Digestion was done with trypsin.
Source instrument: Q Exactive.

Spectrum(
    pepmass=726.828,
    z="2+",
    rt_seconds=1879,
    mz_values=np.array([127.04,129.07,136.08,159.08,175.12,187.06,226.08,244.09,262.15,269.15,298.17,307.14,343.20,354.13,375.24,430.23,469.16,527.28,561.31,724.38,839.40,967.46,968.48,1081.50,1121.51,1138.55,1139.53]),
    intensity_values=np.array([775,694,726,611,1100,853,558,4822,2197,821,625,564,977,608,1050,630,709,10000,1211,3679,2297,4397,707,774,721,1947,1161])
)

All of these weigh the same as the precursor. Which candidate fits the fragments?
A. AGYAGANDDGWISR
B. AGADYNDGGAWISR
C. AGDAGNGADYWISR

The answer is C, AGDAGNGADYWISR. In terms of matched b and y ions, the counts are 5 for A, 5 for B and 10 for C.

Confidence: confident
Fragment ions: 129.07 is b2 | 136.08 is imm(Y) | 175.12 is y1 | 226.08 is b3-H2O | 244.09 is b3 | 262.15 is y2 | 375.24 is y3 | 469.16 is b6-NH3 | 561.31 is y4 | 724.38 is y5 | 839.40 is y6 | 967.46 is y8 | 1081.50 is y9 | 1121.51 is y10-NH3